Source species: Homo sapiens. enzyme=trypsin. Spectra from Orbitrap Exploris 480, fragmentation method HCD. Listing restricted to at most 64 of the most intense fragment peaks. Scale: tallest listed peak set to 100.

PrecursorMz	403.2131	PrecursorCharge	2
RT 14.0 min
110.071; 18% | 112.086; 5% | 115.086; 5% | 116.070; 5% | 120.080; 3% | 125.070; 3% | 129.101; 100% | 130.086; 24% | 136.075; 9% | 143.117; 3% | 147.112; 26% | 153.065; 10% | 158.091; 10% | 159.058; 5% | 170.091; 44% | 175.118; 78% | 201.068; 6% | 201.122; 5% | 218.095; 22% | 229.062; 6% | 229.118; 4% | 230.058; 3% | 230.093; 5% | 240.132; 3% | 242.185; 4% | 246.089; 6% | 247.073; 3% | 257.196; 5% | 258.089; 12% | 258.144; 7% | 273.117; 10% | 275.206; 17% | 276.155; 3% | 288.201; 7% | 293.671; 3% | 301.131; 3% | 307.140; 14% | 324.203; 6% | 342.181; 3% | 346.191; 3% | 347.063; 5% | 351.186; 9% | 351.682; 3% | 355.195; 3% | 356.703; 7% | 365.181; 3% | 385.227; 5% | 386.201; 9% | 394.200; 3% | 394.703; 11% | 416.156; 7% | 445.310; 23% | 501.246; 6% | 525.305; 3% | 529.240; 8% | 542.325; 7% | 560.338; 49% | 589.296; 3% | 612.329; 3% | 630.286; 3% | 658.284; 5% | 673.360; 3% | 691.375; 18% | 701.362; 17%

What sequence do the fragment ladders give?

Precursor (2+) at m/z 403.2131: neutral mass 804.412 Da.

Beginning at water plus a proton (19.018), read the y ions from the C-terminus:
y1 147.112: +128.094 = K
y2 275.206: +128.094 = K
y4 445.310: +170.104 = a gap that fits A + V, or G + L/I (order open)
y5 560.338: +115.028 = D
y6 691.375: +131.037 = M
From the last y ion to the whole peptide (MH+): 114.04 = N

These steps get as far as NMD{170.104}KK, leaving the gaps open.

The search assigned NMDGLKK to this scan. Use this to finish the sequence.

170.104 = GL (calculated 170.106)
Total: 804.416 Da calculated, 804.412 Da from the precursor.

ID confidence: secure, 99%
Fragment ions: y1-H2O+ 129.101 | y1-NH3+ 130.086 | y1+ 147.112 | a2+ 218.095 | b2-NH3+ 229.062 | b2+ 246.089 | y2-H2O+ 257.196 | y2+ 275.206 | y6++ 346.191 | precursor-NH3++ 394.703 | y4+ 445.310 | y5-H2O+ 542.325 | y5+ 560.338 | y6-H2O+ 673.360 | y6+ 691.375